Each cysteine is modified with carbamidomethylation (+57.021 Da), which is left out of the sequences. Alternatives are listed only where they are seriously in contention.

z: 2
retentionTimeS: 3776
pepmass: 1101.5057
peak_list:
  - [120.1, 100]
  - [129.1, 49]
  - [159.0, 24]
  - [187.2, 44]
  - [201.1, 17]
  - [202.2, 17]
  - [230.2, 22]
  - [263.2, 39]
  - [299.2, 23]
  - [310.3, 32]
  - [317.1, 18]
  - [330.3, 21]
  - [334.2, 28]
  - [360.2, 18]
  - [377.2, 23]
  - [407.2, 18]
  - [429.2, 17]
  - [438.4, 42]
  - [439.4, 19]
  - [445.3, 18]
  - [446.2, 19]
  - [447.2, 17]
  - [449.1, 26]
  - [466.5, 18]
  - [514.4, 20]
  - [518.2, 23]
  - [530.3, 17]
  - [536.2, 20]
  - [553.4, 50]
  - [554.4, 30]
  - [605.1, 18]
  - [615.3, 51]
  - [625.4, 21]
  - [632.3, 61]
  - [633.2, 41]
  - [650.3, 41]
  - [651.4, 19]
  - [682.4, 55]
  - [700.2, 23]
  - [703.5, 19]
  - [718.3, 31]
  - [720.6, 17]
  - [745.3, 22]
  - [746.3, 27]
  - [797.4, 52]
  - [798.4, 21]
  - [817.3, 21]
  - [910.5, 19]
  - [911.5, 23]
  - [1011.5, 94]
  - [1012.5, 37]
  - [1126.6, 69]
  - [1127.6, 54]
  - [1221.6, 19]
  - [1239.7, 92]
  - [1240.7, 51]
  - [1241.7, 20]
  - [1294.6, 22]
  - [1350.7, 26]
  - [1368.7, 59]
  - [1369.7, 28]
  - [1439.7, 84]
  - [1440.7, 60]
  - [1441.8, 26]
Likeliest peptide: DAFDNSIAELDTLDEDKYK
Reliability: 99%
Formula: C95H144N22O38
Precursor error: -2.0 ppm
Share of listed intensity explained: 67%
Bonds covered: 15 of 18
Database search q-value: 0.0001
Order not shown by the fragments: D1-A2, N5-S6, Y18-K19
Peak labels: {"120.1": "Imm-F", "129.1": "y1-18", "159.0": "a2", "187.2": "b2", "310.3": "y2", "334.2": "b3", "438.4": "y3", "449.1": "b4", "536.2": "y4-17", "553.4": "y4", "632.3": "b6-18", "650.3": "b6", "651.4": "b6 M+1", "682.4": "y5", "720.6": "y12^2", "745.3": "b7-18", "746.3": "b7-17", "797.4": "y6", "798.4": "y6 M+1", "817.3": "b8-17", "910.5": "y7", "1011.5": "y8", "1012.5": "y8 M+1", "1126.6": "y9", "1127.6": "y9 M+1", "1221.6": "y10-18", "1239.7": "y10", "1240.7": "y10 M+1", "1350.7": "y11-18", "1368.7": "y11", "1369.7": "y11 M+1", "1439.7": "y12", "1440.7": "y12 M+1"}

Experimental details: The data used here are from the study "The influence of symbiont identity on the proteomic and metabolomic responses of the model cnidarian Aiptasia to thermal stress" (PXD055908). The sample derives from Exaiptasia diaphana. Sample details: material: host tissue fraction (symbionts removed). Protease for the digest: trypsin. Instrument: Orbitrap Fusion Lumos, HCD. Fragments were measured at unit resolution, so match them within 0.5 m/z.